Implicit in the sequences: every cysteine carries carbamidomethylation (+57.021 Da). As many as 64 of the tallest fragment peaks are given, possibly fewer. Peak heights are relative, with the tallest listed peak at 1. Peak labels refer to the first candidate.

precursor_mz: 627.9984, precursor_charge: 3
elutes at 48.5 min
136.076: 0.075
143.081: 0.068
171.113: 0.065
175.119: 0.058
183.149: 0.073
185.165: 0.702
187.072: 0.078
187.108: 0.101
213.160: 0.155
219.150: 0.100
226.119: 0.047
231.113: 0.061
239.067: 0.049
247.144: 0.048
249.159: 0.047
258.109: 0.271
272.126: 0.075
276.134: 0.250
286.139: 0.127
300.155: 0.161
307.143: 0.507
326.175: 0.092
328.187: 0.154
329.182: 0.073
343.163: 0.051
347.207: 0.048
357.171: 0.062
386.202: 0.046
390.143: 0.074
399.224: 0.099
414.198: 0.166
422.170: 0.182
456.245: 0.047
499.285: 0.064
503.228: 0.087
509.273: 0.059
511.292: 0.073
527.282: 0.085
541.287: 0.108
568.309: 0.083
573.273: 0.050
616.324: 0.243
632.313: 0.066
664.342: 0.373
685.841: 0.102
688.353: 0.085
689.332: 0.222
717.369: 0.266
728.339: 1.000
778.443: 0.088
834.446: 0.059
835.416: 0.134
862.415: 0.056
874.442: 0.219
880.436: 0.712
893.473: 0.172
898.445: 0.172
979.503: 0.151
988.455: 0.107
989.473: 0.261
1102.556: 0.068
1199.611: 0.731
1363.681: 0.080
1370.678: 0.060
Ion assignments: 307.143 (y2+) | 422.170 (y3+) | 632.313 (y5+) | 689.332 (y6+) | 874.442 (y8+) | 989.473 (y9+) | 1102.556 (y10+) | 1199.611 (y11+) | 1370.678 (y13+) | 685.841 (y13++) | 835.416 (y16++) | 213.160 (b2+) | 328.187 (b3+) | 399.224 (b4+) | 185.165 (a2+) | 286.139 (internal IDG) | 300.155 (internal IDA) | 568.309 (internal PIDGKG)
Potential peptides:
1. VIDALGNPIDGKGPIN[+0.9840]CK: high
Modified residues: deamidation on N16 | Calculated mass: 1880.9666 Da | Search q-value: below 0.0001 | Protein's organism: Sordaria macrospora

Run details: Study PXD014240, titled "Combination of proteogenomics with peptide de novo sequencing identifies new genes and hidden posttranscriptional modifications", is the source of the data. Sample organism: Sordaria macrospora. Conditions of this sample: strain: R19027 (wild type); genotype: wild type; genome: PRJNA391581; material: mycelium; time: 7 days; medium: BMM liquid medium; method: trypsin digestion, pH 8. Protein cleavage by trypsin.